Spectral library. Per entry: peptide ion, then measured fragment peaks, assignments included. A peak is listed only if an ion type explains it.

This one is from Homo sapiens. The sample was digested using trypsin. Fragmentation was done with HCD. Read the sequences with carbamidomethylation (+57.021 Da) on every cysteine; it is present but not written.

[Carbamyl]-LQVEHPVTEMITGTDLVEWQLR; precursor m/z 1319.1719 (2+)
productMz=129.102 | abundance=6.2 | annotation=a_1;
productMz=157.097 | abundance=8.5 | annotation=b_1;
productMz=159.091 | abundance=5.1 | annotation=immonium W;
productMz=175.119 | abundance=19.3 | annotation=y_1;
productMz=229.119 | abundance=7.8 | annotation=int. VE;
productMz=235.119 | abundance=11.7 | annotation=int. HP;
productMz=242.150 | abundance=20.9 | annotation=int. QL;
productMz=257.161 | abundance=8.9 | annotation=a_2;
productMz=285.155 | abundance=70.5 | annotation=b_2;
productMz=357.177 | abundance=7.7 | annotation=int. QVE;
productMz=366.177 | abundance=13.3 | annotation=int. VEH;
productMz=367.197 | abundance=5.8 | annotation=b_3-NH3;
productMz=384.224 | abundance=59.6 | annotation=b_3;
productMz=416.261 | abundance=6.9 | annotation=y_3;
productMz=427.218 | abundance=6.7 | annotation=int. PVTE;
productMz=513.266 | abundance=16.6 | annotation=b_4;
productMz=602.339 | abundance=25.4 | annotation=y_4;
productMz=622.331 | abundance=13.7 | annotation=a_5;
productMz=633.296 | abundance=8.2 | annotation=b_5-NH3;
productMz=650.324 | abundance=35.7 | annotation=b_5;
productMz=731.383 | abundance=11.1 | annotation=y_5;
productMz=830.450 | abundance=9.8 | annotation=y_6;
productMz=943.535 | abundance=34.8 | annotation=y_7;
productMz=1054.028 | abundance=22.8 | annotation=y_18-H2O++;
productMz=1063.042 | abundance=13.6 | annotation=y_18++;
productMz=1216.630 | abundance=21.2 | annotation=y_10;
productMz=1430.757 | abundance=21.2 | annotation=y_12;
productMz=1561.812 | abundance=16.0 | annotation=y_13;
productMz=1690.839 | abundance=9.8 | annotation=y_14;
productMz=1791.893 | abundance=21.2 | annotation=y_15;
productMz=1890.969 | abundance=14.0 | annotation=y_16;
productMz=1988.011 | abundance=100.0 | annotation=y_17
Match confidence: 99%

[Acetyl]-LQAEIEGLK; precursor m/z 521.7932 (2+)
productMz=128.107 | abundance=100.0 | annotation=a_1;
productMz=129.103 | abundance=15.5 | annotation=y_1-H2O;
productMz=130.087 | abundance=10.3 | annotation=y_1-NH3;
productMz=147.113 | abundance=20.6 | annotation=y_1;
productMz=200.104 | abundance=2.8 | annotation=int. QA;
productMz=201.087 | abundance=6.0 | annotation=int. AE;
productMz=215.139 | abundance=2.7 | annotation=int. EI-CO;
productMz=225.124 | abundance=7.2 | annotation=int. EI-H2O;
productMz=243.134 | abundance=6.4 | annotation=int. EI;
productMz=256.166 | abundance=6.4 | annotation=a_2;
productMz=260.197 | abundance=9.9 | annotation=y_2;
productMz=266.151 | abundance=7.8 | annotation=b_2-H2O;
productMz=267.134 | abundance=2.6 | annotation=b_2-NH3;
productMz=284.161 | abundance=16.8 | annotation=b_2;
productMz=300.156 | abundance=9.0 | annotation=int. IEG;
productMz=314.172 | abundance=5.2 | annotation=int. AEI;
productMz=317.219 | abundance=35.5 | annotation=y_3;
productMz=329.146 | abundance=4.3 | annotation=int. QAE;
productMz=428.251 | abundance=7.2 | annotation=y_4-H2O;
productMz=429.198 | abundance=3.8 | annotation=int. EIEG;
productMz=435.240 | abundance=5.4 | annotation=y_8-H2O++;
productMz=446.261 | abundance=24.0 | annotation=y_4;
productMz=484.242 | abundance=3.1 | annotation=b_4;
productMz=559.346 | abundance=19.8 | annotation=y_5;
productMz=670.379 | abundance=4.9 | annotation=y_6-H2O;
productMz=688.389 | abundance=16.0 | annotation=y_6;
productMz=759.426 | abundance=71.6 | annotation=y_7;
productMz=869.481 | abundance=4.1 | annotation=y_8-H2O;
productMz=870.458 | abundance=27.0 | annotation=y_8-NH3;
productMz=887.484 | abundance=14.3 | annotation=y_8
Match confidence: 99%

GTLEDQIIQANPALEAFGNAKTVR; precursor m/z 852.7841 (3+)
productMz=159.076 | abundance=16.6 | annotation=b_2;
productMz=169.097 | abundance=29.1 | annotation=int. PA;
productMz=175.119 | abundance=16.0 | annotation=y_1;
productMz=187.144 | abundance=11.4 | annotation=int. TL-CO;
productMz=200.103 | abundance=18.0 | annotation=int. QA;
productMz=212.103 | abundance=17.0 | annotation=int. NP;
productMz=215.139 | abundance=18.0 | annotation=int. TL;
productMz=242.150 | abundance=53.0 | annotation=int. QI;
productMz=243.134 | abundance=39.3 | annotation=int. LE;
productMz=244.093 | abundance=36.5 | annotation=int. DQ;
productMz=254.150 | abundance=70.9 | annotation=b_3-H2O;
productMz=313.187 | abundance=21.3 | annotation=int. IQA;
productMz=314.146 | abundance=19.1 | annotation=int. QAN;
productMz=355.125 | abundance=15.0 | annotation=int. EDQ-H2O;
productMz=355.235 | abundance=20.0 | annotation=int. QII;
productMz=357.177 | abundance=31.1 | annotation=int. DQI;
productMz=358.162 | abundance=23.3 | annotation=int. LED;
productMz=373.136 | abundance=27.0 | annotation=int. EDQ;
productMz=401.203 | abundance=19.7 | annotation=b_4;
productMz=411.223 | abundance=23.6 | annotation=int. PALE;
productMz=427.231 | abundance=15.7 | annotation=int. IQAN;
productMz=486.219 | abundance=15.0 | annotation=int. LEDQ;
productMz=516.231 | abundance=10.4 | annotation=b_5;
productMz=644.291 | abundance=10.9 | annotation=b_6;
productMz=729.377 | abundance=13.4 | annotation=a_7;
productMz=745.436 | abundance=44.9 | annotation=y_7;
productMz=757.373 | abundance=20.2 | annotation=b_7;
productMz=892.501 | abundance=49.1 | annotation=y_8;
productMz=963.537 | abundance=51.9 | annotation=y_9;
productMz=1092.581 | abundance=87.5 | annotation=y_10;
productMz=1205.667 | abundance=61.0 | annotation=y_11;
productMz=1276.702 | abundance=22.8 | annotation=y_12;
productMz=1373.754 | abundance=100.0 | annotation=y_13;
productMz=1487.806 | abundance=38.5 | annotation=y_14;
productMz=1558.840 | abundance=27.2 | annotation=y_15
Match confidence: 99%

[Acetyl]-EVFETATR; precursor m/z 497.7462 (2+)
productMz=102.055 | abundance=19.9 | annotation=immonium E;
productMz=120.080 | abundance=100.0 | annotation=immonium F;
productMz=144.064 | abundance=15.7 | annotation=a_1;
productMz=158.092 | abundance=20.6 | annotation=y_1-NH3;
productMz=172.059 | abundance=20.6 | annotation=b_1;
productMz=173.092 | abundance=5.2 | annotation=int. TA;
productMz=175.119 | abundance=46.5 | annotation=y_1;
productMz=243.135 | abundance=6.7 | annotation=a_2;
productMz=249.122 | abundance=16.7 | annotation=int. FE-CO;
productMz=259.138 | abundance=7.4 | annotation=y_2-NH3;
productMz=271.127 | abundance=23.3 | annotation=b_2;
productMz=276.161 | abundance=5.5 | annotation=y_2;
productMz=277.118 | abundance=8.3 | annotation=int. FE;
productMz=347.203 | abundance=9.9 | annotation=y_3;
productMz=448.249 | abundance=59.1 | annotation=y_4;
productMz=559.284 | abundance=15.3 | annotation=y_5-H2O;
productMz=577.292 | abundance=72.8 | annotation=y_5;
productMz=706.344 | abundance=6.9 | annotation=y_6-H2O;
productMz=724.360 | abundance=71.9 | annotation=y_6
Match confidence: 99%

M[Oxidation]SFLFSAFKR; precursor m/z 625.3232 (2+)
productMz=120.081 | abundance=79.6 | annotation=immonium F;
productMz=175.119 | abundance=25.6 | annotation=y_1;
productMz=207.080 | abundance=20.3 | annotation=a_2;
productMz=235.075 | abundance=56.7 | annotation=b_2;
productMz=318.145 | abundance=13.1 | annotation=b_3-CH4SO;
productMz=364.133 | abundance=11.6 | annotation=b_3-H2O;
productMz=382.144 | abundance=52.6 | annotation=b_3;
productMz=495.223 | abundance=10.9 | annotation=b_4;
productMz=508.292 | abundance=15.3 | annotation=y_8++;
productMz=521.322 | abundance=13.4 | annotation=y_4;
productMz=542.803 | abundance=8.9 | annotation=y_9-H2O++;
productMz=543.302 | abundance=11.4 | annotation=y_9-NH3++;
productMz=593.326 | abundance=44.7 | annotation=p-CH4SO++;
productMz=608.354 | abundance=49.9 | annotation=y_5;
productMz=616.319 | abundance=14.1 | annotation=p-H2O++;
productMz=755.420 | abundance=100.0 | annotation=y_6;
productMz=868.506 | abundance=70.3 | annotation=y_7;
productMz=1015.572 | abundance=40.9 | annotation=y_8;
productMz=1102.610 | abundance=16.1 | annotation=y_9
Match confidence: 99%